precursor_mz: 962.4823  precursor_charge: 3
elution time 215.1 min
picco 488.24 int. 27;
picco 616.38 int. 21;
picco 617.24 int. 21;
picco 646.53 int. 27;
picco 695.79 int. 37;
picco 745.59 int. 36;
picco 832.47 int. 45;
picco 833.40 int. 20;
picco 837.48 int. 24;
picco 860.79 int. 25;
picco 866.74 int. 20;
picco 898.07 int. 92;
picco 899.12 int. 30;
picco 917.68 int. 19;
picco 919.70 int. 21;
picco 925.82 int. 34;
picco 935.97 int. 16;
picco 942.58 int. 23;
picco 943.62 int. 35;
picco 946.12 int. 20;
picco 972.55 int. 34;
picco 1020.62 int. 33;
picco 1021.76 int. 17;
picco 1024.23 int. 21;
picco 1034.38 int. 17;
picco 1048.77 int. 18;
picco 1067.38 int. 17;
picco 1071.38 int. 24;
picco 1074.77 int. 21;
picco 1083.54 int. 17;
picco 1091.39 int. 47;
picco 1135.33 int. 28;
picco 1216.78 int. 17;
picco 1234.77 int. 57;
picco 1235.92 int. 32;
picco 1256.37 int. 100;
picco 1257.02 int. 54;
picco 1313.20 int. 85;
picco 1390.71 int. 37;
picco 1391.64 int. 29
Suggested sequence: [TMT6plex]-VS[Phospho]PVNDVDVGVYQLMQSEQLLSR
Reliability: probable, 90%
Close rivals: n/a
Modifications: a TMT 6/10/11-plex tag on the N-terminus and phosphorylation on S2; Share of listed intensity explained: 54%; Bonds covered: 9 of 22; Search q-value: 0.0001; Order not shown by the fragments: V1-V7, D8-V9, G10-V11, Y12-L14, M15-Q16, L21-R23
Explained peaks: 1256.37 is b20^2, 898.07 is b14^2, 1234.77 is b9, 1091.39 is y9, 832.47 is y7, 1390.71 is b11, 695.79 is b11^2, 745.59 is y6, 1020.62 is b7, 1235.92 is b9 isotope, 1391.64 is b11 isotope, 1135.33 is b8 or b18^2, 488.24 is y4, 1071.38 is b17^2, 942.58 is y8-H2O, 616.38 is y5, 833.40 is y7 isotope, 1021.76 is b7 isotope

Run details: The sample was prepared from Mus musculus. Sample details: material: striatum; treatment: L-DOPA; extract: phosphopeptide enrichment (Fe-NTA). Proteins were cut into peptides with trypsin. Peptides were fragmented with CID and the spectra were recorded on Orbitrap Fusion. Fragment tolerance: 0.5 m/z.